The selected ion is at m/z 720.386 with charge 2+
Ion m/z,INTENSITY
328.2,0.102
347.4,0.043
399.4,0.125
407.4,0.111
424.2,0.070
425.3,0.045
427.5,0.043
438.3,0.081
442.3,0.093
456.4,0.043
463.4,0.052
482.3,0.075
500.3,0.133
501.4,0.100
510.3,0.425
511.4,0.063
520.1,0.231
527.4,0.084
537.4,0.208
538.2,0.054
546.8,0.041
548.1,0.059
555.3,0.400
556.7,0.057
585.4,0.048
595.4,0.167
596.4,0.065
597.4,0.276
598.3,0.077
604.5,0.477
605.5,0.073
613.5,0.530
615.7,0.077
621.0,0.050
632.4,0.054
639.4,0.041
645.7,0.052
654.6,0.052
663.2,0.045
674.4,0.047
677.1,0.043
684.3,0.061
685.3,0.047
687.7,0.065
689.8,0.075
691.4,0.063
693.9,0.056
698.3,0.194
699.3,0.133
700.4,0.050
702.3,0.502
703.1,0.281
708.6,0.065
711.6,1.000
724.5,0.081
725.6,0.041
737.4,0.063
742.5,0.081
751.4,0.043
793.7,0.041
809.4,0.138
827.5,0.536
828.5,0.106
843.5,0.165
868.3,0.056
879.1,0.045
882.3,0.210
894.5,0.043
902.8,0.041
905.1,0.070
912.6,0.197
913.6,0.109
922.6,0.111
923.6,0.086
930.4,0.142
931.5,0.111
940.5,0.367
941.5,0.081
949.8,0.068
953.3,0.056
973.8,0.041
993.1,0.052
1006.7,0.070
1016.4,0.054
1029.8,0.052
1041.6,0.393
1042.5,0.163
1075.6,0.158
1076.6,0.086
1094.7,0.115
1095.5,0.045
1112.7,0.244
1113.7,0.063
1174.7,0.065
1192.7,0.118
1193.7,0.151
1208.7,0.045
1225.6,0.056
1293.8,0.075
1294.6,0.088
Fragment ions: parent-H2O^2 (711.6); y7 (827.5); b6 or y11^2 (613.5); y11-H2O^2 (604.5); y4 (510.3); y9 (1041.6); y8 (940.5); y5 (597.4); y10 (1112.7); y6 (698.3); b6-H2O (595.4); b8 (843.5); y9+i (1042.5); b10-H2O (1075.6); b9 (930.4); y7-H2O (809.4); b5 (500.3); b4 (399.4); b11 (1192.7); y7+i (828.5); b3 (328.2); b10-H2O+i (1076.6); b7-H2O (724.5); b7 (742.5); y8+i (941.5); y5+i (598.3); b5-H2O (482.3); b12 (1293.8); b6-H2O+i (596.4); y4+i (511.4); y10+i (1113.7); a6 (585.4); y11-NH3 (1208.7); y3 (347.4); b7-H2O+i (725.6)
Proposed sequence: DVLATLETSYVTK - near certain
Monoisotopic mass: 1438.7555 Da
Backbone bonds with an ion: 10 of 12
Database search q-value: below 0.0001
Neutral mass: 1438.757 Da

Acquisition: Species listed for the study: Bathymodiolus thermophilus and Bathymodiolus azoricus. Cleavage enzyme: trypsin. Fragment masses are of low resolution, good to about 0.5 m/z.